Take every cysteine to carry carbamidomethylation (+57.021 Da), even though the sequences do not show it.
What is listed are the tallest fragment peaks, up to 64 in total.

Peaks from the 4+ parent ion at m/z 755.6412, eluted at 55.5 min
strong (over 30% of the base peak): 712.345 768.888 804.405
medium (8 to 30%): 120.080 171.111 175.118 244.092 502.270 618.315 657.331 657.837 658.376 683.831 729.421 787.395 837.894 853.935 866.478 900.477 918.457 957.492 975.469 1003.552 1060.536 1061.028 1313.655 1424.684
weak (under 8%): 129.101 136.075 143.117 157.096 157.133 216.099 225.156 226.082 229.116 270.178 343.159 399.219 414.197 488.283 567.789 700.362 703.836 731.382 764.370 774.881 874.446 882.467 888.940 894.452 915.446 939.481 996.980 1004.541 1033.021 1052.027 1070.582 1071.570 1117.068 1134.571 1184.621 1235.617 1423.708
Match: IGVEGPFSIGLNEVAIGMTMHHAGIELAR
Match probability: 99%
Mods: none | Calculated mass: 3018.5419 Da | Observed mass: 3018.536 Da | Order not fixed by the main ion series: I1-G2, G5-F7, G24-I25, E26-A28
Fragment annotation:
ion	m/z
y1 +R	175.12
y4 +ELA	488.28
y6 +GI	658.38
y7 +A	729.42
y8 +H	866.48
y9 +H	1003.55
y9++	502.27
y10 +M	1134.57
y10++	567.79
y11 +T	1235.62
y11++	618.32
y12++ +M	683.83
y13 +G	1423.71
y13++	712.35
y14++ +I	768.89
y15++ +A	804.41
y16++ +V	853.94
y17++ +E	918.46
y18++ +N	975.47
y20++ +GL	1060.54
y21++ +I	1117.07
y25+++	874.45
b2 +IG	171.11
b3 +V	270.18
b4 +E	399.22
b7 +GPF	700.36
b8 +S	787.40
b9 +I	900.48
b10 +G	957.49
b11 +L	1070.58
b12 +N	1184.62
b13 +E	1313.66
b22+++	764.37
y13-NH3++	703.84
y20-NH3++	1052.03
b9-H2O	882.47
b10-H2O	939.48
a2	143.12
GV-CO internal	129.10
GV internal	157.10
NE-H2O internal	226.08
VE internal	229.12
NE internal	244.09
NEV internal	343.16
GLNE internal	414.20
immonium F	120.08

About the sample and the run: Digestion was done with trypsin. Instrument used: Orbitrap Exploris 480. Fragmentation used: HCD.